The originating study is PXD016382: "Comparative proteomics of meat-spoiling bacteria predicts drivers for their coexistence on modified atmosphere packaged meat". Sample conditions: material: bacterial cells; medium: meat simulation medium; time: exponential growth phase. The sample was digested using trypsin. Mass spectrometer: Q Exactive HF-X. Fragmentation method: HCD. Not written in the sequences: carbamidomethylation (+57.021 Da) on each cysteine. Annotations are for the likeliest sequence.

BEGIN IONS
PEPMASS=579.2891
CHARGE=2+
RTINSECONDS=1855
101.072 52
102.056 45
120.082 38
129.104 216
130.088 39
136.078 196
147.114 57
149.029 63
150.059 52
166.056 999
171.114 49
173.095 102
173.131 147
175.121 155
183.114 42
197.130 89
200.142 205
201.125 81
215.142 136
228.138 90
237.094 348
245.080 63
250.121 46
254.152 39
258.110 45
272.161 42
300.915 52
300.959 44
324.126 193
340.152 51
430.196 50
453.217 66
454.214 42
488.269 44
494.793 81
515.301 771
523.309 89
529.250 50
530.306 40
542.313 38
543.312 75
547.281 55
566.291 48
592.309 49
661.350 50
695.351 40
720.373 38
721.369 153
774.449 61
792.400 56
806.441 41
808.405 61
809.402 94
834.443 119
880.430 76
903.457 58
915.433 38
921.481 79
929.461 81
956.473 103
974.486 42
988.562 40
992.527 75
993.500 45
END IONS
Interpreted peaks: y(1) at 166.056 | y(2) at 237.094 | y(3) at 324.126 | b(5) at 592.309 | b(6) at 721.369 | b(7) at 834.443 | b(8) at 921.481 | b(9) at 992.527 | y(2)-CH4SO at 173.095 | int(TAQE) at 430.196 | Imm-Q at 101.072 | Imm-E at 102.056 | Imm-Y at 136.078
Top hit: KYTAQEISAM[+15.9949] (0.65)